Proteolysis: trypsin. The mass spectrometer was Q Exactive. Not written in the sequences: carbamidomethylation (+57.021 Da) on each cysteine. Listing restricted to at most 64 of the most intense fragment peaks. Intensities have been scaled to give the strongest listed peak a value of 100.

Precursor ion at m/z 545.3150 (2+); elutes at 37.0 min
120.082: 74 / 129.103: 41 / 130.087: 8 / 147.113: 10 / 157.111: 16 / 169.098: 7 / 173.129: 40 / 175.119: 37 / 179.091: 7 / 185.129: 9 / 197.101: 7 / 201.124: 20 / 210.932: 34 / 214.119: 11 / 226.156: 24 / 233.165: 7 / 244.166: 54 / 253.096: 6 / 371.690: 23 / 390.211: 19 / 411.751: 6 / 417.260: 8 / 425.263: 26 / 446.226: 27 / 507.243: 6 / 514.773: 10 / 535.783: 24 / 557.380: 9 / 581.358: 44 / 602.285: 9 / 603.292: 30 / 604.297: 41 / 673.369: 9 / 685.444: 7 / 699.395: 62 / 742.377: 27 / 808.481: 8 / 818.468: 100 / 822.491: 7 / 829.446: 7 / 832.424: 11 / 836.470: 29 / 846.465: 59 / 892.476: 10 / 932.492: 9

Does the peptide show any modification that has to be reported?
No, none to report.

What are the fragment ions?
{"147.113": "y1", "244.166": "y2", "673.369": "y6", "417.260": "b3", "699.395": "b6", "846.465": "b7", "129.103": "y1-18", "130.087": "y1-17", "226.156": "y2-18", "829.446": "b7-17", "233.165": "a2", "818.468": "a7", "120.082": "F immonium"}

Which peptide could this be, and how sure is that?
FLRPANFPK, probability 98%